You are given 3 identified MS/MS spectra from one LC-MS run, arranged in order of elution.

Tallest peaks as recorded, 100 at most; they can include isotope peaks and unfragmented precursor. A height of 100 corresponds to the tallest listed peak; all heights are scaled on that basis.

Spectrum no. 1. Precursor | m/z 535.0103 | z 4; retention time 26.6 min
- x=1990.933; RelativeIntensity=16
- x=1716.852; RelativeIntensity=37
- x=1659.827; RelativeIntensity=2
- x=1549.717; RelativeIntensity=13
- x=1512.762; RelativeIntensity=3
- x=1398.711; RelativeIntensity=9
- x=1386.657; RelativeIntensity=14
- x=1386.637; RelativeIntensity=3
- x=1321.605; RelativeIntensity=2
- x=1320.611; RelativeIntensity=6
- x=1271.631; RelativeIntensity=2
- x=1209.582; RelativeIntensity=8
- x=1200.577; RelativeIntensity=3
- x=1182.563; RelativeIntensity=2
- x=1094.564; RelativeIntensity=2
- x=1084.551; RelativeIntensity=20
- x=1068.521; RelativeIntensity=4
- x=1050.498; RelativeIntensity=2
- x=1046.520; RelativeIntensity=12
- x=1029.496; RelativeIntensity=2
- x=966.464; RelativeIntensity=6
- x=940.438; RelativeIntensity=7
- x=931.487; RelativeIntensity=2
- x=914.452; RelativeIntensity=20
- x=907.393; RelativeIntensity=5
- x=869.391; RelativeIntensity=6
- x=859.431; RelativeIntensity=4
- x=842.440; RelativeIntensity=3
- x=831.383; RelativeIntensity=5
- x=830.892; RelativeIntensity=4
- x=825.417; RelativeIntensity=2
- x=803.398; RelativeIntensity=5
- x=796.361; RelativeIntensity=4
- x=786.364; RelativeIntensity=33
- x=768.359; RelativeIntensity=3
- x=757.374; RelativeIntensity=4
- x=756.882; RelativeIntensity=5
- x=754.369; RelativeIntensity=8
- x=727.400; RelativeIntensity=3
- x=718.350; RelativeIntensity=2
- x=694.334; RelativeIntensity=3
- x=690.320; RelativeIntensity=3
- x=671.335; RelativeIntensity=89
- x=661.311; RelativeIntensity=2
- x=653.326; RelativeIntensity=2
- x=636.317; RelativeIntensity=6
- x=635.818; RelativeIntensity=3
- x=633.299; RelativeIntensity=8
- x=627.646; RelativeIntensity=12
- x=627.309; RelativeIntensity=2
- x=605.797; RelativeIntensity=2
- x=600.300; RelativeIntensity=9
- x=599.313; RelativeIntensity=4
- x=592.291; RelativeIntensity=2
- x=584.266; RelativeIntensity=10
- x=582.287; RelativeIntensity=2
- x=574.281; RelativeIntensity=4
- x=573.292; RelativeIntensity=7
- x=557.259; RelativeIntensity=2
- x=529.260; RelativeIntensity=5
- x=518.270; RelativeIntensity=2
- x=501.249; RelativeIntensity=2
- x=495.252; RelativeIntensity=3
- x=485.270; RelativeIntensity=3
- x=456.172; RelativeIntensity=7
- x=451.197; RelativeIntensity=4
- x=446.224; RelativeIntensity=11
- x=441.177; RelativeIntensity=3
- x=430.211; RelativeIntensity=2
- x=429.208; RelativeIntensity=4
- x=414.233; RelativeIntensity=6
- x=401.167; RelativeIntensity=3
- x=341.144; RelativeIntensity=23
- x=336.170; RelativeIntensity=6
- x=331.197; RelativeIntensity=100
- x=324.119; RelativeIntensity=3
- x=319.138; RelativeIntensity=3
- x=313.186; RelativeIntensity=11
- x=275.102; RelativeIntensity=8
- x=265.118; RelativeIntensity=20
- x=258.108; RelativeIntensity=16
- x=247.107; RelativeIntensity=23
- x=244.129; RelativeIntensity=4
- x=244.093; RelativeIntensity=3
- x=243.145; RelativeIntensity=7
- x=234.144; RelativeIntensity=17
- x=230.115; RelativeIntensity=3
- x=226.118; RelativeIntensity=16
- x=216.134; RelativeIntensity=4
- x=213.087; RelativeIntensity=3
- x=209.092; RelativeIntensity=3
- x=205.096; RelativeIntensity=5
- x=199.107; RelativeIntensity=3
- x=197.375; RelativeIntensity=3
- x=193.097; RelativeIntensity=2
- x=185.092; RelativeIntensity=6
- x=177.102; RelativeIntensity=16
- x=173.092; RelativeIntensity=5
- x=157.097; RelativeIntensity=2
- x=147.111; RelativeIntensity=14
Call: GAEYGFNKADGLKDPQDPSK, probability 99%
Chemical formula: C93H141N25O33
Error: -0.1 ppm
Peaks accounted for: 147.111 -> y1 | 157.097 -> y3-H2O++ | 177.102 -> internal-GF-CO | 185.092 -> internal-PS | 205.096 -> internal-GF | 213.087 -> internal-DP | 216.134 -> y2-H2O | 226.118 -> internal-PQ | 230.115 -> a3 | 234.144 -> y2 | 243.145 -> internal-NK | 244.093 -> internal-QD | 244.129 -> internal-KD | 258.108 -> b3 | 313.186 -> y3-H2O | 319.138 -> internal-GFN | 331.197 -> y3 | 336.170 -> y6++ | 341.144 -> internal-DPQ | 414.233 -> internal-DGLK | 429.208 -> internal-NKAD | 430.211 -> internal-NKAD 13C | 446.224 -> y4 | 456.172 -> internal-DPQD | 557.259 -> y5-NH3 | 574.281 -> y5 | 600.300 -> y11++ | 627.309 -> y17+++ | 635.818 -> y12++ | 653.326 -> y6-H2O | 671.335 -> y6 | 756.882 -> y14++ | 768.359 -> y7-H2O | 786.364 -> y7 | 914.452 -> y8 | 1084.551 -> y10 | 1182.563 -> y11-NH3 | 1398.711 -> y13 | 1512.762 -> y14 | 1659.827 -> y15 | 1716.852 -> y16 | 1990.933 -> b19

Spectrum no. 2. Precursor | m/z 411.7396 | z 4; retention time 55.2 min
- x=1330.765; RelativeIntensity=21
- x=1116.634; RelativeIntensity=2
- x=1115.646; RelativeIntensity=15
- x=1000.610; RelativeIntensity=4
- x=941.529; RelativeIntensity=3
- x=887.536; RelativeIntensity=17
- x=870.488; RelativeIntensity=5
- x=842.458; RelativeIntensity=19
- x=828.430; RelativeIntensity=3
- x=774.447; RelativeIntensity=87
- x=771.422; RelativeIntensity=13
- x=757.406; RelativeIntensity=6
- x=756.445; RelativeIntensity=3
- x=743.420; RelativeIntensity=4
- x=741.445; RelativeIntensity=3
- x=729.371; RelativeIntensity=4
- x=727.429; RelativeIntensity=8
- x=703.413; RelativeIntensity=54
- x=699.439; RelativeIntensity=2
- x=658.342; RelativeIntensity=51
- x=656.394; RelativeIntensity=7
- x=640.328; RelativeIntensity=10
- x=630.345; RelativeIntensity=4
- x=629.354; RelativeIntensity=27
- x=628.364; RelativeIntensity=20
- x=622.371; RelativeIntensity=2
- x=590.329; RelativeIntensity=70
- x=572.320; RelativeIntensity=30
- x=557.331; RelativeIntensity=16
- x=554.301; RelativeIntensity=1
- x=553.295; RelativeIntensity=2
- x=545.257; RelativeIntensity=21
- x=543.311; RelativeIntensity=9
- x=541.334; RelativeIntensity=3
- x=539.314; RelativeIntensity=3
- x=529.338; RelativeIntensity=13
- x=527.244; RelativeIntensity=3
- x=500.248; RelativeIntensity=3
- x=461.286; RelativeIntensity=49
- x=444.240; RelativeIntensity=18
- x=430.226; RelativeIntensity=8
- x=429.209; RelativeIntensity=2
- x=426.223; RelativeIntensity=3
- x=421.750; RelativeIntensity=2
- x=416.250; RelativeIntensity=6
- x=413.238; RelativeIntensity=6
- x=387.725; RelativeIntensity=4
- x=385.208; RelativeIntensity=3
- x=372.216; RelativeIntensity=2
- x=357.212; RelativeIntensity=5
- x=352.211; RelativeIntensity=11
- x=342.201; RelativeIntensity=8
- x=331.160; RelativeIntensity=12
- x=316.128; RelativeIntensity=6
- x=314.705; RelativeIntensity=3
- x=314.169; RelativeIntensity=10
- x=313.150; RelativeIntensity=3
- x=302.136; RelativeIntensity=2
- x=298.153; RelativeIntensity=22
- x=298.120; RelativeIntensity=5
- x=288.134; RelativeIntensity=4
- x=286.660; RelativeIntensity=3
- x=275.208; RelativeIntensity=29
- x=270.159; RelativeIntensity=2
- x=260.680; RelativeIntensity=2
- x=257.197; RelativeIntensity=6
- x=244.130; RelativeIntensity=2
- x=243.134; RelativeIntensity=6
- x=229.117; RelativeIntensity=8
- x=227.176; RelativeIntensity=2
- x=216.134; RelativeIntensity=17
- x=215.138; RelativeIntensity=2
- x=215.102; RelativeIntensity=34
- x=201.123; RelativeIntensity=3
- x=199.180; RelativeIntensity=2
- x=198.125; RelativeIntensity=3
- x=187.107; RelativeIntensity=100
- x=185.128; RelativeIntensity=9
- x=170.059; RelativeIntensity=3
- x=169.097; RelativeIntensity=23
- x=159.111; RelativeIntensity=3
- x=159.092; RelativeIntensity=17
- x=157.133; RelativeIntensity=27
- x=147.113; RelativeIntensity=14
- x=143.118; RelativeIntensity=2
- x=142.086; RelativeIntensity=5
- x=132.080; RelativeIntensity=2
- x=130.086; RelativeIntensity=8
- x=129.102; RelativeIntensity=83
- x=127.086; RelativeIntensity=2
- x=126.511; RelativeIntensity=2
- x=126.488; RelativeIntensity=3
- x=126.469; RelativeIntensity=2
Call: VDVSKDLLAIEWKK, probability 99%
Chemical formula: C76H126N18O22
Error: -0.1 ppm
Peaks accounted for: 129.102 -> y1-H2O | 130.086 -> y1-NH3 | 147.113 -> y1 | 157.133 -> internal-LA-CO | 159.092 -> imm(W) | 185.128 -> internal-LA | 187.107 -> a2 | 198.125 -> internal-SK-H2O | 199.180 -> internal-LL-CO | 201.123 -> internal-DL-CO | 215.102 -> b2 | 215.138 -> internal-IE-CO | 216.134 -> internal-SK | 227.176 -> internal-LL | 229.117 -> internal-DL | 243.134 -> internal-IE | 244.130 -> internal-KD | 257.197 -> y2-H2O | 275.208 -> y2 | 286.660 -> y4-H2O++ | 288.134 -> internal-EW-CO | 298.120 -> internal-EW-H2O | 302.136 -> internal-DVS | 313.150 -> internal-SKD-H2O | 314.169 -> b3 | 316.128 -> internal-EW | 331.160 -> internal-SKD | 342.201 -> internal-DLL | 352.211 -> y5++ | 357.212 -> internal-KDL | 387.725 -> y6++ | 413.238 -> internal-DLLA | 429.209 -> internal-IEW | 430.226 -> internal-DVSK | 461.286 -> y3 | 500.248 -> internal-AIEW | 572.320 -> y4-H2O | 590.329 -> y4 | 622.371 -> y10++ | 703.413 -> y5 | 756.445 -> y6-H2O | 757.406 -> b7 | 774.447 -> y6 | 870.488 -> b8 | 887.536 -> y7 | 941.529 -> b9 | 1000.610 -> y8 | 1115.646 -> y9 | 1330.765 -> y11

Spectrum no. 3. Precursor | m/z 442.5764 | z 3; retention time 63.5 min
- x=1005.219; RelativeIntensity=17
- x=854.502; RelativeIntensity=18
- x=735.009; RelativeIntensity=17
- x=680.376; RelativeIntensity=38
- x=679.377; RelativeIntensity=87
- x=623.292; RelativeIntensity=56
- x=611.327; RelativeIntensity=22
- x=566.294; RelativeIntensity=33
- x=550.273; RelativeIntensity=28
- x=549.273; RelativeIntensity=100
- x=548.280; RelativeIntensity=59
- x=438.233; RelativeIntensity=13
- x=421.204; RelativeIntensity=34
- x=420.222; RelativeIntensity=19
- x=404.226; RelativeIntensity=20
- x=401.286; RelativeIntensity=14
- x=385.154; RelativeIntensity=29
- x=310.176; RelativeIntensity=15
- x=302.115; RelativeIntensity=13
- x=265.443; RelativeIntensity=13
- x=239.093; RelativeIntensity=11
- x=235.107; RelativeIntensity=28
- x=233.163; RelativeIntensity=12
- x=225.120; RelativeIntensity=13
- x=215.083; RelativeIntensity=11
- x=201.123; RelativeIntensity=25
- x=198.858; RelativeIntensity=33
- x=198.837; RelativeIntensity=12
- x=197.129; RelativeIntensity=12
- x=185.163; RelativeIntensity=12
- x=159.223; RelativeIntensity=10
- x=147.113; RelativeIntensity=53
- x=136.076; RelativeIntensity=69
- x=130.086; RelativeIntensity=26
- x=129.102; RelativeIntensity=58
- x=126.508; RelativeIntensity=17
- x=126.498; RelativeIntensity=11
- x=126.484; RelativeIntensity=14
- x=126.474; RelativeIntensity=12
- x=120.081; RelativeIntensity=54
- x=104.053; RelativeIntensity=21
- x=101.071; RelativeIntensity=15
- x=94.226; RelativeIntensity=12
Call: LSMTTLLQQYK, probability 99%
Chemical formula: C59H100N14O18S
Error: +1.0 ppm
Peaks accounted for: 101.071 -> imm(Q) | 104.053 -> imm(M) | 129.102 -> y1-H2O | 130.086 -> y1-NH3 | 136.076 -> imm(Y) | 147.113 -> y1 | 201.123 -> b2 | 310.176 -> y2 | 420.222 -> y3-H2O | 421.204 -> y3-NH3 | 438.233 -> y3 | 548.280 -> y4-H2O | 566.294 -> y4 | 679.377 -> y5 | 680.376 -> y5 13C

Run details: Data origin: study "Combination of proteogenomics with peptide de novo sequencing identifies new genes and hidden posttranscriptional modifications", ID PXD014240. The biological source of the sample is Sordaria macrospora. Mycelium ground in liquid nitrogen, buffer extraction, ethanol precipitation, trypsin or GluC digestion; fractionated peptides on Ultimate 3000 nanoLC with Q Exactive HF, or unfractionated on Orbitrap Fusion Lumos for label-free quantification and PRM; PEAKS searches. Sample conditions: strain: R19027 (wild type); genotype: wild type; genome: PRJNA391581; material: mycelium; time: 7 days; medium: BMM liquid medium; method: trypsin digestion, pH 8. Digestion protease: trypsin.